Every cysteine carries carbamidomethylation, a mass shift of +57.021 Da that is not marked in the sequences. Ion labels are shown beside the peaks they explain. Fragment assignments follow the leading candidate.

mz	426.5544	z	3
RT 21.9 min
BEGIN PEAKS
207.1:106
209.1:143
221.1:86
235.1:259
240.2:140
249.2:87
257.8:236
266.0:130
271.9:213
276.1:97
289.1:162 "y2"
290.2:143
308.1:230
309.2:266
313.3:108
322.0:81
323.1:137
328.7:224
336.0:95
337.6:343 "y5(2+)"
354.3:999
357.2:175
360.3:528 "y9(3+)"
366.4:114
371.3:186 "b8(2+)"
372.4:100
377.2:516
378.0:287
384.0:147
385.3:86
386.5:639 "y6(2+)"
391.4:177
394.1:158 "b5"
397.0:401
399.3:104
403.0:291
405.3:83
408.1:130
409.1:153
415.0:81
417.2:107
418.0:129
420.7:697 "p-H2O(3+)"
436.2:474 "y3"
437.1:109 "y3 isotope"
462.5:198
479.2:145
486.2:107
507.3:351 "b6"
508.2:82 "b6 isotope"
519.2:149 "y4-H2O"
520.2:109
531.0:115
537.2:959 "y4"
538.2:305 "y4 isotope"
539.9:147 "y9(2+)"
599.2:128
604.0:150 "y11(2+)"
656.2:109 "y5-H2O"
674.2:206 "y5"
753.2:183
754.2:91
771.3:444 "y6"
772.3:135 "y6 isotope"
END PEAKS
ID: AGAHGIPHTFNR
Match probability: 99%
Competing matches: none close
Formula: C56H84N20O15; Theoretical neutral mass: 1276.6425 Da; Precursor mass error: -0.9 ppm; Share of listed intensity explained: 44%; Bond coverage: 8 of 11; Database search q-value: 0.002; Protein match: Glutamate-1-semialdehyde 2,1-aminomutase (hemL, P30949); Residues: 341-352; Measured neutral mass: 1276.641 Da; Specificity: one end was not made by the enzyme; Order not fixed by the main ion series: G2-A3, H4-G5, N11-R12

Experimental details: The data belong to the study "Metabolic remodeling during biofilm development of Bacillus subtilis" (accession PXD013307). Species: Bacillus subtilis subsp. subtilis NCIB 3610 = ATCC 6051 = DSM 10. Recorded for this sample: strain: NCIB 3610; material: pellicle biofilm cells; time: 28 h. Proteolytic enzyme: trypsin. The experiment used HCD for fragmentation. MS2 resolution: low (0.5 m/z tolerance).